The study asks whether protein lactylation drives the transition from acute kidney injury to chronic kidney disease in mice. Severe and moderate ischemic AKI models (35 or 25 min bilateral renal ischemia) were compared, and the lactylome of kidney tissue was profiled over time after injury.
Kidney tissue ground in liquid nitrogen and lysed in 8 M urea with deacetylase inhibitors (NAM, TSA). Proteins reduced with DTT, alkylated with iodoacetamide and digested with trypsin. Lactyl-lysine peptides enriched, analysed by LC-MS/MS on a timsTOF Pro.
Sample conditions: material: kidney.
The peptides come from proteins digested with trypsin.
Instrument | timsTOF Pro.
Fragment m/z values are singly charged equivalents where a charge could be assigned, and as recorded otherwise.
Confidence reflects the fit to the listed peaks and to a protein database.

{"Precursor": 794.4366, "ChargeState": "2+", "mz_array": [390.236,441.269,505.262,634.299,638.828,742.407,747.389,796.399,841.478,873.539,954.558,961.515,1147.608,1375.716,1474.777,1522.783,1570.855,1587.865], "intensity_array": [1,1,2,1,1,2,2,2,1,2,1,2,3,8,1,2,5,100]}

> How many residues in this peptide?
It has 12 residues.

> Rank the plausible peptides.
1. LVVEWK[hydroxyisobutyryl]LEDDKK (prob. 0.90)

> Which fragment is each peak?
y3 390.236, b4 441.269, y4 505.262, y5 634.299, y9++ 638.828, y6 747.389, b6 841.478, b7 954.558, y7 961.515, y8 1147.608, y10 1375.716, y11 1474.777, precursor 1587.865

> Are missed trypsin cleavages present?
1, C-terminal to K11.

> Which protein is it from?
NPC intracellular cholesterol transporter 2 (Npc2, Q9Z0J0), residues 124 to 135.

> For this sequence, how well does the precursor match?
Referenced to the computed m/z of 794.4351, the error is +1.9 ppm.